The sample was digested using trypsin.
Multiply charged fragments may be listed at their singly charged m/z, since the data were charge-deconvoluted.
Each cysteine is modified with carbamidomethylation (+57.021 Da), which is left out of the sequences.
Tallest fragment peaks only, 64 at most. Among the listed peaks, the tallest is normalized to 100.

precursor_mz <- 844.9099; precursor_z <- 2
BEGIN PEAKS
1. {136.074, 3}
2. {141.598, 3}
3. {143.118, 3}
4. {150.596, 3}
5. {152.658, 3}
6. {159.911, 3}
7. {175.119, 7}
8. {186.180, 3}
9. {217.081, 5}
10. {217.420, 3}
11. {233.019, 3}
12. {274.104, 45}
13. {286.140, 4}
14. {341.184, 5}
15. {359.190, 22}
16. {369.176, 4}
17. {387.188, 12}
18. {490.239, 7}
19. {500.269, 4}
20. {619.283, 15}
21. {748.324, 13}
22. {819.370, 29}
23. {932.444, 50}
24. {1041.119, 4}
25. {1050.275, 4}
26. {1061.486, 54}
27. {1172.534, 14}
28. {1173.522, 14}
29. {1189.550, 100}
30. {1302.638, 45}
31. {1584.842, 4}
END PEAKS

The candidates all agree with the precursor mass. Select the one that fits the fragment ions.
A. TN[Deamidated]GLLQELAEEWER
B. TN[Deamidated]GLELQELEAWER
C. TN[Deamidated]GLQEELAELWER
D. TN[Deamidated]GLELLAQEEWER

(A)
Totals of matched b and y ions: 13 for A, 7 for B, 6 for C and 8 for D.

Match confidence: very strong
Labelled peaks:
175.119: y1+ +R
490.239: y3+ +WE
619.283: y4+ +E
748.324: y5+ +E
819.370: y6+ +A
932.444: y7+ +L
1061.486: y8+ +E
1189.550: y9+ +Q
1302.638: y10+ +L
217.081: b2+ +TN[Deamidated]
274.104: b3+ +G
387.188: b4+ +L
500.269: b5+ +L
1172.534: y9-NH3+
369.176: b4-H2O+
359.190: a4+
286.140: int N[Deamidated]GL